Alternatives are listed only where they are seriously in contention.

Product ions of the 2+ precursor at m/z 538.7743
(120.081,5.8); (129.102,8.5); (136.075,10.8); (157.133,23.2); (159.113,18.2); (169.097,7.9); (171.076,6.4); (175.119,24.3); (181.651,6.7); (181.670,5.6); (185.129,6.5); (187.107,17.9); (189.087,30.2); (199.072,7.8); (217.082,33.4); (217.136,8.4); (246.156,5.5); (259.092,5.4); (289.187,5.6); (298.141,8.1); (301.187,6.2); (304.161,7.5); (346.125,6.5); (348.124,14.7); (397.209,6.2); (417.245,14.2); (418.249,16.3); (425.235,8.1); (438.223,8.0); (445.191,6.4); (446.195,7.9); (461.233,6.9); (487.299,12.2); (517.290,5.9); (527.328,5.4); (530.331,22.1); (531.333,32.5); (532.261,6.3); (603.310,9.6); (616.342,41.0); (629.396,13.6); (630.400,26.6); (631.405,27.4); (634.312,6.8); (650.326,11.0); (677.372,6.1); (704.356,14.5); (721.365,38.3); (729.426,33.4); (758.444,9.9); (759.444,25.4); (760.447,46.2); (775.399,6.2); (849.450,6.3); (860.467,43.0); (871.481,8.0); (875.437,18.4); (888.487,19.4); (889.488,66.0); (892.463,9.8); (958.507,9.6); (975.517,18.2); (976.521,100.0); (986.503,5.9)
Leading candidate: SEMIEQALR (high, 99%)
Theoretical neutral mass: 1075.5332 Da
Mass error: +0.8 ppm
Share of listed intensity explained: 23%
Bonds covered: 5 of 8
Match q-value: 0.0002
Source protein: Antitoxin Rv0298 (Rv0298, P9WJ09)
Location: 30-38
Protein's organism: Mycobacterium tuberculosis
Measured neutral mass: 1075.534 Da
Peak assignments: 175.12 (y1) | 487.30 (y4) | 616.34 (y5) | 729.43 (y6) | 860.47 (y7) | 217.08 (b2) | 348.12 (b3) | 199.07 (b2-H2O) | 189.09 (a2)
Probably co-isolated: VSEEVLLER, charge 2, m/z 537.30; its peaks: 187.11 (b2) | 304.16 (y2) | 417.25 (y3) | 445.19 (b4) | 530.33 (y4) | 629.40 (y5) | 758.44 (y6)

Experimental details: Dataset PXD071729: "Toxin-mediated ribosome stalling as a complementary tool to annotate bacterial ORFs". Sampled organism(s): Mycobacterium tuberculosis H37Rv. The peptides come from proteins digested with trypsin. Run on Orbitrap Eclipse.